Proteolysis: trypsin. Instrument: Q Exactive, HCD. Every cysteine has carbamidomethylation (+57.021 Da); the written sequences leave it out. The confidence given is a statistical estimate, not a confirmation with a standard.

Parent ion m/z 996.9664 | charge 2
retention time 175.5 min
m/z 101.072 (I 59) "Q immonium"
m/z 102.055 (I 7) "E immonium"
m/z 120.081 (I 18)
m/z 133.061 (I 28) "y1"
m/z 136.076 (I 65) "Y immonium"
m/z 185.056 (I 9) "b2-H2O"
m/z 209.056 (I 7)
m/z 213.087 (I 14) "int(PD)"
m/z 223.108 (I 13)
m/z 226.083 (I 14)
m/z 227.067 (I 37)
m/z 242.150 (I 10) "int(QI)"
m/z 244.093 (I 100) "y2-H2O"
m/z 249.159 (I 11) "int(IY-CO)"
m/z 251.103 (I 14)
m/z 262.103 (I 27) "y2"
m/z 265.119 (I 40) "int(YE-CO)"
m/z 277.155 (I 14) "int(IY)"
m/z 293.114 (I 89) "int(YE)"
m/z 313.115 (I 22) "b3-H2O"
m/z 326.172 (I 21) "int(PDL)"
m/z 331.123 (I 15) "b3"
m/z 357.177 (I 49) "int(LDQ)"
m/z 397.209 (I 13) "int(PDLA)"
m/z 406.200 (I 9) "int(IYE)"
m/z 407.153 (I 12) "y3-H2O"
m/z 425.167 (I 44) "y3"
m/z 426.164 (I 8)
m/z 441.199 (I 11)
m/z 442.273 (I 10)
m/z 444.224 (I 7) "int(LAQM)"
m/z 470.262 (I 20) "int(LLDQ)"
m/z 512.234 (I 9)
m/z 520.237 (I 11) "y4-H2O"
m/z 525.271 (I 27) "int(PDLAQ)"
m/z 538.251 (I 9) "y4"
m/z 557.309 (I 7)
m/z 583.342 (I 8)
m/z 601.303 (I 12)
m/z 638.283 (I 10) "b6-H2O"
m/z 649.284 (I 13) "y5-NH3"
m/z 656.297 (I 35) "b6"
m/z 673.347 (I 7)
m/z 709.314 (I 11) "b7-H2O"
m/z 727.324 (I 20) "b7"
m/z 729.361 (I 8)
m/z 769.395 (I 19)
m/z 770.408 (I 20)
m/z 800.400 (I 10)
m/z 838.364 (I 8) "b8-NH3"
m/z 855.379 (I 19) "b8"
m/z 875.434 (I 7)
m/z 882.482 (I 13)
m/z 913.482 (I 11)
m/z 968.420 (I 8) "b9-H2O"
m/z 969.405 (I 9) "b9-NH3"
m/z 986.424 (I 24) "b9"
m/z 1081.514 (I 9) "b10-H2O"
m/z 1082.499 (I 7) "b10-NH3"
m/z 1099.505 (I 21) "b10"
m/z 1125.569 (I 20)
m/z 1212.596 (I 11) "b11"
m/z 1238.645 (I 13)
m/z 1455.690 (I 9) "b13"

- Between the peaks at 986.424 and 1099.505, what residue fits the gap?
  A difference of 113.081 is observed; it matches leucine or isoleucine (L/I), residue mass 113.084.

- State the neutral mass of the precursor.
  By the relation M = (m/z − 1.00728) × 2, M is 1991.918 Da.

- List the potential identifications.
  DSQPDLAQMLLDQIYEN
Conf.: 0.99

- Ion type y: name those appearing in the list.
  y1, y2, y3 and y4.

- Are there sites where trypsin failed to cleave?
  Missed cleavages: none.